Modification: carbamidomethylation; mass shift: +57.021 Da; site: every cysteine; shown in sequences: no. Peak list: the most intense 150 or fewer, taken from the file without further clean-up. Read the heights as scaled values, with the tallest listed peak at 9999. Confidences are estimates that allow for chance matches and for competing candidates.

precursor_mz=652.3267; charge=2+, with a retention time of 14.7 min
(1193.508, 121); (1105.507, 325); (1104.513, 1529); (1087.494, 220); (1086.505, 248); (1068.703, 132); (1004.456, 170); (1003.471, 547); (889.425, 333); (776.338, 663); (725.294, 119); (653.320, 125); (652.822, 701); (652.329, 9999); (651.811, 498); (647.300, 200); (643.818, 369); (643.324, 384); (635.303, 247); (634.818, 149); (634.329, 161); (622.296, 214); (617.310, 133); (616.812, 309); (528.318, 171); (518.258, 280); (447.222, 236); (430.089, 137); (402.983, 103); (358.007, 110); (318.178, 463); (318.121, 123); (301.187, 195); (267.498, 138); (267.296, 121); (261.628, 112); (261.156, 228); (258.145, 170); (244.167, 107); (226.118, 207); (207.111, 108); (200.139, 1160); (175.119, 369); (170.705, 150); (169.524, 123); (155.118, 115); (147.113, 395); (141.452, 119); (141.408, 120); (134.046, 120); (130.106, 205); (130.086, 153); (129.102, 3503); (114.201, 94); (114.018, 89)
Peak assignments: y1 +K (147.113) | y2 +N (261.156) | y3 +G (318.178) | y4 +E (447.222) | y5 +A (518.258) | y6 +E (647.300) | y7 +E (776.338) | y8 +L (889.425) | y9 +N (1003.471) | y10 +T (1104.513) | y11++ +K (616.812) | b2 +AK (200.139) | b3 +T (301.187) | b5 +NL (528.318) | y1-H2O (129.102) | y1-NH3 (130.086) | y10-H2O (1086.505) | y10-NH3 (1087.494) | precursor-H2O++ (643.324) | precursor++ (652.329) | y1-H2O isotope (130.106) | y11++ isotope (617.310)
First choice: AKTNLEEAEGNK 99%
Mods: none
Molecular formula: C53H90N16O22
Mass error: -2.1 ppm
Cleavages seen: 11 of 11
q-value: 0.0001
Precursor neutral mass: 1302.639 Da
Stretches of unproven order: none

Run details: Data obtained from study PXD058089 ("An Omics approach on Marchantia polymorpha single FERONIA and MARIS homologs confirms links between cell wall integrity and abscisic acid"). Sample from Marchantia polymorpha. The sample: run type: fraction series; material: thallus with rhizoids; pooled conditions: Tak-1, Tak-2, Mpfer-1, Mpmri-1; extract: strong cation exchange fractionation; fraction: SCX fraction 7. The peptides come from proteins digested with trypsin. Which instrument and fragmentation? Q Exactive Plus and HCD.